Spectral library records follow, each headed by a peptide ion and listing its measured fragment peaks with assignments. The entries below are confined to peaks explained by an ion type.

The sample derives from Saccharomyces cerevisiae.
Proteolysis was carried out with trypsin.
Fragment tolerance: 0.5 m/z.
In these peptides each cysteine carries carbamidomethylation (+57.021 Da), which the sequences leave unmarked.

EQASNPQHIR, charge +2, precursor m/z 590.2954
240.21,22 <b2-H2O>
311.18,120 <b3-H2O>
312.16,178 <b3-NH3>
329.19,221 <b3>
382.75,587 <y6^2+>
398.21,138 <b4-H2O>
416.22,120 <b4>
425.29,67 <y3>
426.31,99 <y7^2+>
461.78,166 <y8^2+>
512.24,125 <b5-H2O>
525.82,176 <y9^2+>
530.26,477 <b5>
553.37,146 <y4>
581.34,699 <p-H2O^2+>
633.39,140 <y5-NH3>
650.41,1000 <y5>
651.41,351 <y5 13C>
747.42,153 <y6-NH3>
755.37,176 <b7>
764.46,75 <y6>
851.49,123 <y7>
875.43,125 <b8-NH3>
922.52,983 <y8>
923.52,297 <y8 13C>
Conf.: almost certain

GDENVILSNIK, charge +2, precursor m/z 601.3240
260.24,55 <y2>
302.14,36 <b3>
357.25,40 <y3-NH3>
374.28,67 <y3>
398.17,39 <b4-H2O>
399.15,94 <b4-NH3>
400.29,31 <b4-NH3 13C>
416.18,164 <b4>
417.19,48 <b4 13C>
461.31,269 <y4>
462.31,97 <y4 13C>
487.25,142 <a5>
497.24,42 <b5-H2O>
498.22,159 <b5-NH3>
515.25,261 <b5>
516.25,57 <b5 13C>
574.39,611 <y5>
575.40,220 <y5 13C>
611.30,46 <b6-NH3>
628.33,102 <b6>
669.46,37 <y6-H2O>
687.48,1000 <y6>
688.48,410 <y6 13C>
724.39,29 <b7-NH3>
741.41,22 <b7>
786.55,243 <y7>
787.55,111 <y7 13C>
900.59,149 <y8>
901.60,59 <y8 13C>
Conf.: almost certain

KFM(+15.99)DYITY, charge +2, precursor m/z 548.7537
265.16,101 <y2-H2O>
283.17,549 <y2>
405.23,60 <b3-H2O>
423.25,112 <b3>
458.26,233 <b7^2+>
520.26,43 <b4-H2O>
521.25,62 <b4-NH3>
538.27,364 <b4>
539.26,119 <b4 13C>
539.79,122 <p-H2O^2+>
656.31,48 <y5-H2O>
673.34,139 <a5>
683.33,67 <b5-H2O>
701.33,956 <b5>
702.34,414 <b5 13C>
796.40,85 <b6-H2O>
814.42,1000 <b6>
897.46,197 <b7-H2O>
915.47,277 <b7>
916.48,54 <b7 13C>
Conf.: almost certain

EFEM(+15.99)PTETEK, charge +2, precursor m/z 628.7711
249.16,152 <a2>
259.15,139 <b2-H2O or y2-NH3>
277.12,84 <b2>
352.72,37 <y6^2+>
377.25,113 <y3>
388.19,330 <b3-H2O>
406.20,65 <b3>
407.20,18 <b3 13C>
488.27,24 <y4-H2O>
490.76,39 <y8^2+>
506.29,84 <y4>
535.22,215 <b4-H2O>
553.23,100 <b4>
564.29,25 <y9^2+>
619.81,95 <p-H2O^2+>
686.37,63 <y6-H2O>
704.38,1000 <y6>
705.35,35 <y6 13C>
851.42,120 <y7>
962.46,21 <y8-H2O>
980.47,86 <y8>
981.46,64 <b8>
Conf.: almost certain

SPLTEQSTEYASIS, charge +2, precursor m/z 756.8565
270.22,87 <a3>
306.18,125 <y3>
399.26,87 <b4>
528.30,216 <b5>
540.30,102 <y5>
639.33,1000 <b6-NH3>
656.36,255 <b6>
743.40,118 <b7>
844.45,136 <b8>
955.49,236 <b9-H2O>
973.48,949 <b9>
974.49,172 <b9 13C>
1136.54,143 <b10>
1207.60,219 <b11>
1276.63,96 <b12-H2O>
Conf.: almost certain